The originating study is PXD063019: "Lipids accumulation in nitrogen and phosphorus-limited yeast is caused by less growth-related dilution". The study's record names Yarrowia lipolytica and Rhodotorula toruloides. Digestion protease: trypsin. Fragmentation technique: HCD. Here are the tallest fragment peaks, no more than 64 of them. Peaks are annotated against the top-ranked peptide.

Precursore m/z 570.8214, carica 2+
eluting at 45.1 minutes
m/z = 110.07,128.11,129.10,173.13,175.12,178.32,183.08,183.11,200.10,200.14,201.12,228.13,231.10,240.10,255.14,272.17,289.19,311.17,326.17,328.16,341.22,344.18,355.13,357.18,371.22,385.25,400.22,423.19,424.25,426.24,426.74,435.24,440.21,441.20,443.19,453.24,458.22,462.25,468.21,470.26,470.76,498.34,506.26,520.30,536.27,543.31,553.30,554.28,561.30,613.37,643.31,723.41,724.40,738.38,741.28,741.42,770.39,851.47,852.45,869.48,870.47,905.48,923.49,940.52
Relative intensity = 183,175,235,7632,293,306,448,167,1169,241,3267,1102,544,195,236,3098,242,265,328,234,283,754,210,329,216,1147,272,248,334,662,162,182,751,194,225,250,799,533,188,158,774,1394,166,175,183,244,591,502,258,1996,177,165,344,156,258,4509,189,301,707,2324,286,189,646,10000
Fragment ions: 173.13 = a2 | 175.12 = y1 | 183.11 = b2-H2O | 200.10 = AQ internal | 201.12 = b2 | 255.14 = y2-NH3 | 272.17 = y2 | 328.16 = AQQ internal | 357.18 = QDL internal | 371.22 = y6++ | 385.25 = y3 | 400.22 = b4 | 426.24 = y7-H2O++ | 426.74 = y7-NH3++ | 435.24 = y7++ | 443.19 = AQQD internal | 462.25 = y8-NH3++ | 470.76 = y8++ | 498.34 = y4 | 520.30 = y9++ | 613.37 = y5 | 643.31 = b6 | 723.41 = y6-H2O | 724.40 = y6-NH3 | 738.38 = b7-H2O | 741.42 = y6 | 851.47 = b8-H2O | 923.49 = y8-NH3 | 940.52 = y8
Best match: TVAQQDLLPR
Posterior probability: 99%
Could also be: none
Explained intensity: 74%
Bonds covered: 9 of 9
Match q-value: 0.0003
Measured neutral mass: 1139.628 Da
Residues whose order the peaks leave open: none